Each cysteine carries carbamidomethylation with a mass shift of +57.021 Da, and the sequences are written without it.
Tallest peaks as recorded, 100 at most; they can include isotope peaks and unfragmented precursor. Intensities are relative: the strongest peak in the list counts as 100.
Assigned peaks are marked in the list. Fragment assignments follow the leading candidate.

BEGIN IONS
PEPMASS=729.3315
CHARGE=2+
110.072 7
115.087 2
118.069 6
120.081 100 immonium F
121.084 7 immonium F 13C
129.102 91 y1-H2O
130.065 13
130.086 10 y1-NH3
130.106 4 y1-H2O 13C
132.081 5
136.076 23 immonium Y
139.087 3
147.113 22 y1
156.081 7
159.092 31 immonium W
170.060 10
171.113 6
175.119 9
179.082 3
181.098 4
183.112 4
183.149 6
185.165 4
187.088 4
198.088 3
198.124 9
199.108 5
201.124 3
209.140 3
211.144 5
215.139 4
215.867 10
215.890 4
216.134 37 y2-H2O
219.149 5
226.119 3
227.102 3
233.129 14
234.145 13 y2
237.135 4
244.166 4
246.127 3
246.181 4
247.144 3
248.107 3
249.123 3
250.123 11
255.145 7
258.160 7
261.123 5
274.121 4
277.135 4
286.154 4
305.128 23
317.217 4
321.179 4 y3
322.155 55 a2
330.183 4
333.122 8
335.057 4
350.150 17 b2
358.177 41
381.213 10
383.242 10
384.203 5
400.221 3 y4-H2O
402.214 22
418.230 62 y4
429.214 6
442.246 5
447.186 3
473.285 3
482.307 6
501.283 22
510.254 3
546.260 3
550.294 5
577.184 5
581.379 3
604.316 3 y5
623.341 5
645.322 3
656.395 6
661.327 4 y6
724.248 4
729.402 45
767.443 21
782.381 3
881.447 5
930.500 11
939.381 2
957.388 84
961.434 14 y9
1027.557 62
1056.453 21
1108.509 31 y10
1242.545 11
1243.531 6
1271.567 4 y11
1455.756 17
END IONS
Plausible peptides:
- WYFGENGWPSSK (prob. 99%)
Elemental formula: C70H88N16O19
Intensity explained: 42%
Cleavages seen: 9 of 11
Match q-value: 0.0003
Protein match: Haloacid dehalogenase-like hydrolase domain-containing protein (LOC100823594, A0A2K2D206)
Location: 128-139
Taxon: Brachypodium distachyon

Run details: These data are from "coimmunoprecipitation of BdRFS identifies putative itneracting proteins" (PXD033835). This sample is of Brachypodium distachyon origin. Conditions of this sample: material: leaf; health: healthy; extract: co-immunoprecipitation eluate, in-gel trypsin digest. Protease for the digest: trypsin. Instrument = Q Exactive HF. Charge deconvolution was applied to those fragments whose charge was readable.